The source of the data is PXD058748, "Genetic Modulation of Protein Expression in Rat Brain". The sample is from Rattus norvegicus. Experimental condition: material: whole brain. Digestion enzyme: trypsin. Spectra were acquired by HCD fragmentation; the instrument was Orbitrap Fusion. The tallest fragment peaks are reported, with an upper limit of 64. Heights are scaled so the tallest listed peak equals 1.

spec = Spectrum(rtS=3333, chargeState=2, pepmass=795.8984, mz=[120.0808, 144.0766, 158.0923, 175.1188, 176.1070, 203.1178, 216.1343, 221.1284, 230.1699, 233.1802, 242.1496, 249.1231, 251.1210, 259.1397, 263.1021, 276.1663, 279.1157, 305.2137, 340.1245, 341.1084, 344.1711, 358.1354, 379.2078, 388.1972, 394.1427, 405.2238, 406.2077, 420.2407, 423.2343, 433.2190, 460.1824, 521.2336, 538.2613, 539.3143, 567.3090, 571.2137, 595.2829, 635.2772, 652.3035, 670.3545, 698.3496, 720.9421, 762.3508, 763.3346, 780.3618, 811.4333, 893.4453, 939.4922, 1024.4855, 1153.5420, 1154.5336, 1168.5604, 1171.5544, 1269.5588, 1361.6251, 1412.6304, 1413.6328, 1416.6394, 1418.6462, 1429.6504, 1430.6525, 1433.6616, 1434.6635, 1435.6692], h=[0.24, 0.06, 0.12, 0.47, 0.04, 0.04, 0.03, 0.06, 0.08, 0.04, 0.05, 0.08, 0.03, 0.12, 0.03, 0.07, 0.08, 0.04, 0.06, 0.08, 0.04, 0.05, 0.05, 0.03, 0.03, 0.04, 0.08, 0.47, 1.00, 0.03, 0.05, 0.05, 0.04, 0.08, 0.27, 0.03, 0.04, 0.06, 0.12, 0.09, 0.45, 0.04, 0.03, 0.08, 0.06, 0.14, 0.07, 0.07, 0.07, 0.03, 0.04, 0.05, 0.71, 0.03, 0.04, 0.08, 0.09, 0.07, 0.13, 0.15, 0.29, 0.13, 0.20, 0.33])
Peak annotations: 175.1188: y1+; 276.1663: y2+; 423.2343: y3+; 538.2613: y4+; 595.2829: y5+; 652.3035: y6+; 780.3618: y7+; 893.4453: y8+; 1024.4855: y9+; 1171.5544: y10+; 420.2407: b1+; 567.3090: b2+; 698.3496: b3+; 811.4333: b4+; 939.4922: b5+; 1168.5604: b8+; 158.0923: y1-NH3+; 259.1397: y2-NH3+; 405.2238: y3-H2O+; 406.2077: y3-NH3+; 521.2336: y4-NH3+; 635.2772: y6-NH3+; 762.3508: y7-H2O+; 763.3346: y7-NH3+; 1153.5420: y10-H2O+; 1154.5336: y10-NH3+; 539.3143: a2+; 670.3545: a3+; 221.1284: FT-CO internal; 242.1496: IQ internal; 249.1231: FT internal; 251.1210: FM-CO internal; 263.1021: DF internal; 279.1157: FM internal; 358.1354: QGGD internal; 120.0808: F immonium; 305.2137: whole tag
Candidate sequences: {"[TMTpro]-DFMIQGGDFTR": "near certain"}
Modified residues: a TMTpro tag on the N-terminus
Molecular formula: C64[13C]7H108N16[15N]2O21S
Theoretical neutral mass: 1589.7833 Da
Precursor error: -0.6 ppm
Matched intensity: 71%
Bond coverage: 10 of 10
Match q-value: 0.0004
Protein match: Peptidyl-prolyl cis-trans isomerase B (Ppib, P24368)
Location: 99-109
Organism: Rattus norvegicus
Stretches of unproven order: none